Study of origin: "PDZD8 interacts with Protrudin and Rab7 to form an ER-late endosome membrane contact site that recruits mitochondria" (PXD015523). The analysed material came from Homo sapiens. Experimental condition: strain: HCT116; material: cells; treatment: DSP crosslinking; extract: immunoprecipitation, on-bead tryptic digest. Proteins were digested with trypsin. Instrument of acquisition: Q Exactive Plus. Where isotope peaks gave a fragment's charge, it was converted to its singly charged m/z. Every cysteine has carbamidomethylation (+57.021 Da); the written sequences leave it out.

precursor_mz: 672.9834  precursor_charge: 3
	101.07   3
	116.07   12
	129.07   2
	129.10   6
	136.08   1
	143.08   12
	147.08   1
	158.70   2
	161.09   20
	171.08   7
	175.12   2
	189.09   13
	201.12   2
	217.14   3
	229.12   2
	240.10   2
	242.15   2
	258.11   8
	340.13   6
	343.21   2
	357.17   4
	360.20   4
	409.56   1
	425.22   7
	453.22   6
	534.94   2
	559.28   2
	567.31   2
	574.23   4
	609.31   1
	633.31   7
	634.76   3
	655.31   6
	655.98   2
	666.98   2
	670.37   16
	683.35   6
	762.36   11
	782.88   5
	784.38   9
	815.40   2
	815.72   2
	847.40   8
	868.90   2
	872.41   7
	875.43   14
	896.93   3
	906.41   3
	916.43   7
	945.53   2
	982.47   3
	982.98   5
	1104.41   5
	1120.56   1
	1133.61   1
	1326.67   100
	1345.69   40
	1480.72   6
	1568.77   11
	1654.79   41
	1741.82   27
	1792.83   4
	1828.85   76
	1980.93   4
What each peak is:
a2: 161.09
b2-H2O: 171.08
y1: 175.12
b2: 189.09
b3-H2O: 258.11
y3: 343.21
y10^2+: 567.31
prec-H2O^3+: 666.98
y6: 670.37
y12^2+: 683.35
y14^2+: 784.38
y17-NH3^2+: 906.41
y8: 945.53
y10: 1133.61
y13: 1480.72
y15: 1654.79
y16: 1741.82
y17: 1828.85
Sequence: STSSSSDTMSTFKPMVAPR, probability 99%
Modifications: none
Chemical formula: C83H137N23O31S2
Calculated mass: 2015.9292 Da
Precursor mass error: -0.4 ppm
Explained intensity: 42%
Backbone bonds with an ion: 11 of 18
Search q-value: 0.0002
Neutral mass: 2015.928 Da